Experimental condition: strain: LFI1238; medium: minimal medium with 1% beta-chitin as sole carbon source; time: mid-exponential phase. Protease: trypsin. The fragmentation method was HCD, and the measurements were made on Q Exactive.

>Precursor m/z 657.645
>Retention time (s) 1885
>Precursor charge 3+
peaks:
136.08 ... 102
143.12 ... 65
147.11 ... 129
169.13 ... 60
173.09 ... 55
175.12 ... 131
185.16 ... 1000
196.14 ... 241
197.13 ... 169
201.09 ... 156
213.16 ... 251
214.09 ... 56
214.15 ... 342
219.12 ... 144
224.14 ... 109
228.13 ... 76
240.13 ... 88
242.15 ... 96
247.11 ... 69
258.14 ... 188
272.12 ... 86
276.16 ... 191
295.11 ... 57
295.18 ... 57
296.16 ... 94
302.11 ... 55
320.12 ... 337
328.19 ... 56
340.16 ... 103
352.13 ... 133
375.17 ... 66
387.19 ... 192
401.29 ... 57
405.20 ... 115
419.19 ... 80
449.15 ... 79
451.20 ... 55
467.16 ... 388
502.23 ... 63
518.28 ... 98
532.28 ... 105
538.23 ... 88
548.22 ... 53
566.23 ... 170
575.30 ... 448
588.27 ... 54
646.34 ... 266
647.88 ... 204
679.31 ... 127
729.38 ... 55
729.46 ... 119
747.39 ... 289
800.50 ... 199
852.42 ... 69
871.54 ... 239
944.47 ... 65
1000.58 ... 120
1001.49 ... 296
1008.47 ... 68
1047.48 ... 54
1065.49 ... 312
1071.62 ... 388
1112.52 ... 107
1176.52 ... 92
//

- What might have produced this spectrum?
  VIDGFM[Oxidation]VQGGGM[Oxidation]TAGLEEK
Match probability: 99%

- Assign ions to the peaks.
  y1 (147.11), int. TA (173.09), a2 (185.16), b2 (213.16), int. M[Oxidation]V-CO (219.12), int. VQ (228.13), int. AGL (242.15), int. M[Oxidation]V (247.11), y2-H2O (258.14), y2 (276.16), int. FM[Oxidation] (295.11), int. DGF (320.12), b3 (328.19), int. GFM[Oxidation] (352.13), int. M[Oxidation]VQ (375.17), y3-H2O (387.19), y3 (405.20), int. GFM[Oxidation]V (451.20), int. DGFM[Oxidation] (467.16), y4 (518.28), b5 (532.28), y5 (575.30), y12-H2O++ (588.27), y6 (646.34), b6 (679.31), y7-H2O (729.38), y7 (747.39), y10-CH4SO (944.47), y11-CH4SO (1001.49), y10 (1008.47), y11-H2O (1047.48), y11 (1065.49), y12-NH3 (1176.52)

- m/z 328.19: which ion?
  m/z 328.19 is labelled b3, which refers to the first 3 residues (VID), charge 1+.

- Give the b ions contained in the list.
  b2, b3, b5 and b6.

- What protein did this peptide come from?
  Peptidyl-prolyl cis-trans isomerase (ppiB, B6EH42), residues 44 to 62.